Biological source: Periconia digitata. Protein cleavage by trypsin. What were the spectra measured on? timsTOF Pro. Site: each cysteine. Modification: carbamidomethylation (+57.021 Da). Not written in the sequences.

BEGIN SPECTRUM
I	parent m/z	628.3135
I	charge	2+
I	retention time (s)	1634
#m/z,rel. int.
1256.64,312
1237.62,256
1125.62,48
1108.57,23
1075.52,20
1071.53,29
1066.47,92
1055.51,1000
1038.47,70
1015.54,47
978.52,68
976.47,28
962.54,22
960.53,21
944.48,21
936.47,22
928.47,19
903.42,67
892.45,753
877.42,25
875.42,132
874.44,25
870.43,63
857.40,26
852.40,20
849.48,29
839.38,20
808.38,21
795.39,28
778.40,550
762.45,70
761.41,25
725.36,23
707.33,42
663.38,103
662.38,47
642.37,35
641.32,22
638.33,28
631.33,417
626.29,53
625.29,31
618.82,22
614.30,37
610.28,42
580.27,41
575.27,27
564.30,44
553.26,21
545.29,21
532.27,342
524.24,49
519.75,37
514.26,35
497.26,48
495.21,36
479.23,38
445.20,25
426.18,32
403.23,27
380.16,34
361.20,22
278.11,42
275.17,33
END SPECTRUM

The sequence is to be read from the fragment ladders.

Precursor neutral mass is 1254.612 Da (m/z 628.3135, charge state 2+).

y series, C-terminal residue first, counted from water plus a proton (19.018):
y? 275.17: +256.15 = possibly K + Q
y? 403.23: +128.06 = Q
y? 532.27: +129.04 = E
y? 631.33: +99.06 = V
y? 778.40: +147.07 = F
y? 892.45: +114.05 = N
y? 1055.51: +163.06 = Y
Going from the last y ion to the whole peptide (MH+): 200.11 = possibly L/I + S, or T + V

b fragments, read from the N-terminus, starting with one proton (1.007):
b? 625.29: +624.28 = a gap that this step does not resolve
b? 1038.47: +413.18 = a gap that this step does not resolve
The whole peptide (MH+ - H2O) lies 199.14 above the last b ion, matching possibly A + K

The complement of y 275.17 lies 57.01 from b 1038.47: G

Reading, N- to C-terminus: {200.11}YNFVEQG{199.14} (unresolved stretches are given as masses).

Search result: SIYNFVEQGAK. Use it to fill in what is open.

- SI: calculated 200.116, observed 200.11
- AK: calculated 199.132, observed 199.14
Total: 1254.624 Da calculated, 1254.612 Da from the precursor.

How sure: almost certain, 99%
Identified fragments: 1055.51 (y9), 892.45 (y8), 778.40 (y7), 631.33 (y6), 532.27 (y5), 875.42 (y8-NH3), 1038.47 (b9), 278.11 (internal YN), 707.33 (b6-NH3), 519.75 (y9-NH3^2), 614.30 (y6-NH3), 514.26 (y5-H2O), 275.17 (y3), 625.29 (b5), 403.23 (y4), 874.44 (y8-H2O)